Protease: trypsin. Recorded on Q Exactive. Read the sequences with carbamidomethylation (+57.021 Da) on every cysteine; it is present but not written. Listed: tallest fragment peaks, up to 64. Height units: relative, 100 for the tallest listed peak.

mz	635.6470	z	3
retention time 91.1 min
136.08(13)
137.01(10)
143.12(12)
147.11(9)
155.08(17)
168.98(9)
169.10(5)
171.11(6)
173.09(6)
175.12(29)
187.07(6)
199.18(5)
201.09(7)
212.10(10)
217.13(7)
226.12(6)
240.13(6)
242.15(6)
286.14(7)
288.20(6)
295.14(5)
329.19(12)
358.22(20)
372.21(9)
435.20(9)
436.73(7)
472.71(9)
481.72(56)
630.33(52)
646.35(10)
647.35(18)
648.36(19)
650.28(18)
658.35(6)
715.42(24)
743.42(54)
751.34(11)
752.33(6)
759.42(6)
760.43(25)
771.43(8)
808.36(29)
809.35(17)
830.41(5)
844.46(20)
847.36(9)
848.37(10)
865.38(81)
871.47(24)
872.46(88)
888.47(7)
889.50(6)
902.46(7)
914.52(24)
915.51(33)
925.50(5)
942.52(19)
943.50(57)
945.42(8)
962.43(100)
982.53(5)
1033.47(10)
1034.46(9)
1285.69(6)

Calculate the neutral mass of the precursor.
Mass (neutral) 1903.919 Da, computed as (m/z − 1.00728) × 3.

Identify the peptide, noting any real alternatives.
TARPFGIQ[Deamidated]APGGTSQMER
Match probability: 99%

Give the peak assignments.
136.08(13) none
137.01(10) none
143.12(12) internal GI-CO
147.11(9) none
155.08(17) b2-H2O
168.98(9) none
169.10(5) internal AP
171.11(6) internal GI
173.09(6) b2
175.12(29) y1
187.07(6) none
199.18(5) none
201.09(7) internal Q[Deamidated]A
212.10(10) internal PGG
217.13(7) none
226.12(6) internal APG
240.13(6) none
242.15(6) none
286.14(7) none
288.20(6) none
295.14(5) none
329.19(12) b3
358.22(20) none
372.21(9) b7(2+)
435.20(9) y3
436.73(7) b8(2+)
472.71(9) y9-H2O(2+)
481.72(56) y9(2+)
630.33(52) b6
646.35(10) none
647.35(18) none
648.36(19) none
650.28(18) y5
658.35(6) none
715.42(24) a7
743.42(54) b7
751.34(11) y6
752.33(6) none
759.42(6) none
760.43(25) none
771.43(8) none
808.36(29) y7
809.35(17) none
830.41(5) none
844.46(20) a8
847.36(9) y8-H2O
848.37(10) none
865.38(81) y8
871.47(24) none
872.46(88) b8
888.47(7) none
889.50(6) none
902.46(7) none
914.52(24) none
915.51(33) none
925.50(5) none
942.52(19) none
943.50(57) b9
945.42(8) none
962.43(100) y9
982.53(5) none
1033.47(10) y10
1034.46(9) none
1285.69(6) none

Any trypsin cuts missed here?
None present.

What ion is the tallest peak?
The ion y9 gives the peak at m/z 962.43; it corresponds to the last 9 residues (PGGTSQMER), charge 1+.

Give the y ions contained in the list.
y1, y3, y5, y6, y7, y8, y9 and y10.